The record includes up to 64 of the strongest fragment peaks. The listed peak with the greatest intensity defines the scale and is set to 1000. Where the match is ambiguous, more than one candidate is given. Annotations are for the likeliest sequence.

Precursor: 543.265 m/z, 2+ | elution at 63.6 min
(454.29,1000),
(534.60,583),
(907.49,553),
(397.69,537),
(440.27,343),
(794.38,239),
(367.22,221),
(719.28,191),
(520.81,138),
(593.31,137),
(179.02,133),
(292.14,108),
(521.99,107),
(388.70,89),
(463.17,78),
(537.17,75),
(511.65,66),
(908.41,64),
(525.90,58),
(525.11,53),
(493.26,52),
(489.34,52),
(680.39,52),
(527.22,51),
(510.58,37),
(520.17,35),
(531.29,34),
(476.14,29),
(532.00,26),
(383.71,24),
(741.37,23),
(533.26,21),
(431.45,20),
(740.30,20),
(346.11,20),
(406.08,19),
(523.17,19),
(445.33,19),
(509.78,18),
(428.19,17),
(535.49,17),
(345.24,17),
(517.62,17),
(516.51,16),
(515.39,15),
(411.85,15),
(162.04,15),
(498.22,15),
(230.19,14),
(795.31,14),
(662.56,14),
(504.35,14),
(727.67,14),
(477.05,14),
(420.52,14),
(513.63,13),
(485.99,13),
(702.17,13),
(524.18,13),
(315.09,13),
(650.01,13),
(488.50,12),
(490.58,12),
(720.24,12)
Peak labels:
mz,ion
179.02,y1
292.14,y2
367.22,b1
388.70,b5-H2O++
397.69,b5++
454.29,b6++
476.14,y4-NH3
493.26,y4
534.60,p-H2O++
593.31,b3
680.39,b4
719.28,y6
720.24,y6 isotope
794.38,b5
795.31,b5 isotope
907.49,b6
908.41,b6 isotope
Rank 1: (tmt)-HPESNLC(cam) [98%]
PTMs: a TMT 6/10/11-plex tag on the N-terminus and carbamidomethylation on C7
Molecular formula: C42[13C]4H73N12[15N]O15S
Theoretical neutral mass: 1084.5174 Da
Explained intensity: 70%
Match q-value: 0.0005
Precursor neutral mass: 1084.515 Da
Specificity: one end was not made by the enzyme
Residues whose order the peaks leave open: P2-E3

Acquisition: Source species: Rattus norvegicus. Sample details: strain: Han Wistar (RjHan:WI); time: 12 weeks on diet; diet: CDAA and CSAA animals mixed in one TMT plex. Proteolysis: trypsin. The instrument in this experiment was Orbitrap Fusion Lumos; ions were fragmented by CID. Low-resolution MS/MS; allow 0.5 m/z on fragment masses.